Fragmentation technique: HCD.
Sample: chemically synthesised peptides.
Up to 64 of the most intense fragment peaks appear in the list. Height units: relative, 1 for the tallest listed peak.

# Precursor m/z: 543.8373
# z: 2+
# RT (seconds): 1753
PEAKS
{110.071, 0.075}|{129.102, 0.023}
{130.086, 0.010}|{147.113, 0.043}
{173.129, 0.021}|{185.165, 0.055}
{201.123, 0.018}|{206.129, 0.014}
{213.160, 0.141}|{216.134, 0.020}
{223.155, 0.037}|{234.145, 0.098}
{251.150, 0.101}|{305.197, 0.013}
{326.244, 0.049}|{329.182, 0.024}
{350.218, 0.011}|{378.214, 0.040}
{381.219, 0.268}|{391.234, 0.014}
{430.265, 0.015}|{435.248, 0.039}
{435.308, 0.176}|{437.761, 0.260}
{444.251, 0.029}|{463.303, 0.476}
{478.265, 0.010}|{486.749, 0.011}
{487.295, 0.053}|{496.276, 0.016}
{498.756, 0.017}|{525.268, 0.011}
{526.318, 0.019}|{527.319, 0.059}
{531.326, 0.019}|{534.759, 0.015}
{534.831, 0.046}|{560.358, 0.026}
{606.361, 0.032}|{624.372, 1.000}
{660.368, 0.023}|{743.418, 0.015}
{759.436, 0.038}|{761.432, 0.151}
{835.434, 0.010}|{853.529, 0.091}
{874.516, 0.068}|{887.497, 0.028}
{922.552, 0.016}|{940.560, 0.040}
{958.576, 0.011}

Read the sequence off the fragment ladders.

The uncharged mass of the precursor at m/z 543.8373 (2+) is 1085.660 Da.

y series (read from the C-terminus; start 19.018, water plus a proton):
y1 147.113: +128.095 = K
y2 234.145: +87.032 = S
y4 430.265: +196.120 = a gap that may be P + V (this step gives no order)
y5 527.319: +97.054 = P
y6 624.372: +97.053 = P
y7 761.432: +137.060 = H
y8 874.516: +113.084 = L/I
From the final y ion to the whole peptide (MH+): 212.15 = a gap that may be L/I + V (this step gives no order)

Reading the b ions from the N-terminus, with a proton (1.007) as the start:
b2 213.160: +212.153 = a gap that may be L/I + V (this step gives no order)
b3 326.244: +113.084 = L/I
b4 463.303: +137.059 = H
b5 560.358: +97.055 = P
b? 853.529: +293.171 = a gap that may be H + R (this step gives no order)
b? 940.560: +87.031 = S
From the last b ion to the whole peptide (MH+ - H2O): 128.10 = K

Combined: [212.153]LHPP[196.120]SK. These steps give only the mass of each gap. Any L could be I.

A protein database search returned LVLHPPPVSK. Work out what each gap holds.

- LV: calculated 212.152, observed 212.153
- PV: calculated 196.121, observed 196.120
The whole peptide comes to 1085.660 Da, against 1085.660 measured.

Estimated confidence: secure, 99%
Assignments: [(110.071, "H immonium"), (129.102, "y1-H2O"), (130.086, "y1-NH3"), (147.113, "y1"), (185.165, "a2"), (213.160, "b2"), (216.134, "y2-H2O"), (223.155, "internal LH-CO"), (234.145, "y2"), (251.150, "internal LH"), (326.244, "b3"), (350.218, "internal VLH"), (381.219, "y7^2+"), (391.234, "internal PPPV"), (430.265, "y4"), (435.308, "a4"), (437.761, "y8^2+"), (463.303, "b4"), (478.265, "internal PPPVS"), (487.295, "y9^2+"), (527.319, "y5"), (534.831, "parent-H2O^2+"), (560.358, "b5"), (606.361, "y6-H2O"), (624.372, "y6"), (743.418, "y7-H2O"), (761.432, "y7"), (853.529, "b8"), (874.516, "y8"), (922.552, "b9-H2O"), (940.560, "b9")]